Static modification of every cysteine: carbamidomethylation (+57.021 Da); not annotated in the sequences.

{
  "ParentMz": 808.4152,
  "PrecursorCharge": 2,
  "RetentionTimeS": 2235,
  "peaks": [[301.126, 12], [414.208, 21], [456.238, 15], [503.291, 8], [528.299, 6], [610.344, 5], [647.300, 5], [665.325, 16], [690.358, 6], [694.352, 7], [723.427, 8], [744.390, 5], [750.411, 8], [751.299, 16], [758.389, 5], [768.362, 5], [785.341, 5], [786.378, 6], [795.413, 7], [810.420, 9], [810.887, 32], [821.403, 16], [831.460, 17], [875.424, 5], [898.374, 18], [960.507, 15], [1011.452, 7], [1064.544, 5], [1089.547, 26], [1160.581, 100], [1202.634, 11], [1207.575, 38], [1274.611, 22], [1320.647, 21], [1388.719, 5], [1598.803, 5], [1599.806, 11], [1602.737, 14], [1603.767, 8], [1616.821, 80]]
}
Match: EVLNPEIMESVLDK
P(correct): 0.90
Also possible: none in contention
PTMs: none
Calculated monoisotopic mass: 1614.8175 Da
Precursor error: -1.0 ppm
Share of listed intensity explained: 27%
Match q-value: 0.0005
Organism: Periconia digitata
Neutral mass: 1614.816 Da
Annotated peaks: b4 (456.238); y6 (690.358); y12^2 (694.352); b7 (795.413); y7 (821.403); y10 (1160.581); y11 (1274.611)

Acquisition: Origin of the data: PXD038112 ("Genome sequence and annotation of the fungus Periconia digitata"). This sample is of Periconia digitata origin. Conditions of this sample: strain: Y3 (CNCM I-4278); material: mycelium. The digestion used trypsin. Source instrument: timsTOF Pro.